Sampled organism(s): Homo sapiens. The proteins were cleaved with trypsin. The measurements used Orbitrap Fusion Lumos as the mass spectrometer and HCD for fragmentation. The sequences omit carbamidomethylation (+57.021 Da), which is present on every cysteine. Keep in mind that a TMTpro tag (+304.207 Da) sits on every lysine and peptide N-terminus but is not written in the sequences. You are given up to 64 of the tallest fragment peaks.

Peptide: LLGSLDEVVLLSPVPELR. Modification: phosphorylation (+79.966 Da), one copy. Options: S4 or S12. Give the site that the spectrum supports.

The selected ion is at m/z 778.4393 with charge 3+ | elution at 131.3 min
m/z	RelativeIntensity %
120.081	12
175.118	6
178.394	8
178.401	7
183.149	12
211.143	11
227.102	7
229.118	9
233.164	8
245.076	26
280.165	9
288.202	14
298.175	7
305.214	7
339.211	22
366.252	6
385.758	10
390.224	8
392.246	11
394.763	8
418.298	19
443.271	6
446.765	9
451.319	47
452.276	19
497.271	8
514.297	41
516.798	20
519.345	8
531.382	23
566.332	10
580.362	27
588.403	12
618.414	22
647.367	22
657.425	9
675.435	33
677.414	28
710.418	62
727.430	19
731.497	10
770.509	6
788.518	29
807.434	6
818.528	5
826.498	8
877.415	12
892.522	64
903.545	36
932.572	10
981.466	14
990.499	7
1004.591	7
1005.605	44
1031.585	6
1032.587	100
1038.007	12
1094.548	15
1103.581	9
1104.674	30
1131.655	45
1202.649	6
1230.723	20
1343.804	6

S12 fits b6 at 903.545, b7 at 1032.587 and b8 at 1131.655; the alternative, S4, fails to. Position of the modification: S12. Written out: LLGSLDEVVLLS(ph)PVPELR.

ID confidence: very high, 99%
Ions assigned:
b7 1032.587
y8-H3PO4 892.522
y6 710.418
b8 1131.655
y9-H3PO4 1005.605
y4 514.297
b6 903.545
b4 675.435
y10-H3PO4 1104.674
b5 788.518
DE internal 245.076
b2 531.382
b9 1230.723
b1 418.298
y2 288.202
y7 877.415
b3 588.403
LD internal 229.118
b4-H2O 657.425
y9 1103.581
y8-H3PO4^2 446.765
y4-NH3 497.271
y7-H3PO4^2 390.224
PE internal 227.102
intact tag 305.214
y8 990.499
a7 1004.591
y1 175.118
b5-H2O 770.509
y10 1202.649
b10 1343.804